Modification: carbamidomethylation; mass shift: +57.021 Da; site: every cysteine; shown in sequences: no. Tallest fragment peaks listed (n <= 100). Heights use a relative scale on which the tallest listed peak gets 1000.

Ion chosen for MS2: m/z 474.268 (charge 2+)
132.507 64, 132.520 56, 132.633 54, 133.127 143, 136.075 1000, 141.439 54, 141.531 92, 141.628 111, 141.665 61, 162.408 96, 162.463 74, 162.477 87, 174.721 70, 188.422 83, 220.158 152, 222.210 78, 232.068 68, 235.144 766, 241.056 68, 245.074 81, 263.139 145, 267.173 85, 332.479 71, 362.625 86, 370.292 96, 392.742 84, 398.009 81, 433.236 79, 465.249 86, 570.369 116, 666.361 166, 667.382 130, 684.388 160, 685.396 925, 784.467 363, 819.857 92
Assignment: YVDEASK(+4)K(+4) - 0.98
Molecular formula: C41H58[2H]8N10O15 | Calculated mass: 946.5211 Da | Explained intensity: 65% | Bond coverage: 4 of 7 | Protein's organism: Homo sapiens | Measured neutral mass: 946.521 Da | Residues the ladder does not order: E4-A5, S6-K8
Fragment annotation: 370.292 = y3 | 570.369 = y5 | 685.396 = y6 | 784.467 = y7 | 392.742 = y7++ | 263.139 = b2 | 133.127 = y1-H2O | 667.382 = y6-H2O | 235.144 = a2 | 220.158 = int SK(+4) | 136.075 = Imm-Y

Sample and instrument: The biological source of the sample is Homo sapiens. Experimental condition: strain: HEK293T; material: cells; extract: FLAG pull-down of PP7-tagged RNA. The proteins underwent trypsin digestion. Acquisition details: instrument Orbitrap Fusion, fragmentation HCD.